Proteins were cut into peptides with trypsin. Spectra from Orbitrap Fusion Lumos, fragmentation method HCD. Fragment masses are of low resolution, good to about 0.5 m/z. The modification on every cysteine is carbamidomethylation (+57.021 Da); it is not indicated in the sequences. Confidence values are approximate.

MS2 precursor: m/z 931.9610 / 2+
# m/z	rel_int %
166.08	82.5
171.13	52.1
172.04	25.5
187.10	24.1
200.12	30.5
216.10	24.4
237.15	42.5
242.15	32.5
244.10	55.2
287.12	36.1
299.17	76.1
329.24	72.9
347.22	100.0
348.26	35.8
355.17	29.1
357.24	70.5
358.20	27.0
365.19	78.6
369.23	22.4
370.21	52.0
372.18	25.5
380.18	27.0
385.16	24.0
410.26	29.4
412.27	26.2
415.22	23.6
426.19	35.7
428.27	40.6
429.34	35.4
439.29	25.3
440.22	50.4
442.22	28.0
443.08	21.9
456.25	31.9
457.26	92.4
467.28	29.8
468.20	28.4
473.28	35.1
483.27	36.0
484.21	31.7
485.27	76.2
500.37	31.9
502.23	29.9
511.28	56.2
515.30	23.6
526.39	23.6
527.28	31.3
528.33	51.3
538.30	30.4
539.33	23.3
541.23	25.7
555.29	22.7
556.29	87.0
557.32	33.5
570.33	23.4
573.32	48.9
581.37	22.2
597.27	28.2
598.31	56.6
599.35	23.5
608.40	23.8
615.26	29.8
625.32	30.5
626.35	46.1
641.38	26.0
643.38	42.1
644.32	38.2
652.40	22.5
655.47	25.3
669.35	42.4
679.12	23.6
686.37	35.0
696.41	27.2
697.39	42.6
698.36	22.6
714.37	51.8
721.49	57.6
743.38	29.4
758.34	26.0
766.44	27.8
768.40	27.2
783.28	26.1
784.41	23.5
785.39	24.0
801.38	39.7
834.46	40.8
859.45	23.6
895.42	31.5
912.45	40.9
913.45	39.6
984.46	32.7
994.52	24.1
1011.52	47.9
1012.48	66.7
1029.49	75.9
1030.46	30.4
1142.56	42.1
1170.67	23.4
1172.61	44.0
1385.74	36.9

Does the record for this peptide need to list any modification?
Negative.

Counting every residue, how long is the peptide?
19 residues long.

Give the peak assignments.
166.08 y1; 237.15 y2; 365.19 y3; 721.49 y7; 834.46 y8; 171.13 b2; 457.26 b5; 528.33 b6; 643.38 b7; 714.37 b8; 801.38 b9; 1029.49 b11; 1142.56 b12; 1385.74 b15; 347.22 y3-H2O; 369.23 b4-NH3; 439.29 b5-H2O; 440.22 b5-NH3; 511.28 b6-NH3; 625.32 b7-H2O; 696.41 b8-H2O; 783.28 b9-H2O; 912.45 b10-H2O; 1011.52 b11-H2O; 244.10 a3; 615.26 a7; 1030.46 b11 iso1

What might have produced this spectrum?
GITNAADASEVIGEGLQAF
Estimated probability: 99%

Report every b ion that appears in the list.
b2, b5, b6, b7, b8, b9, b11, b12 and b15.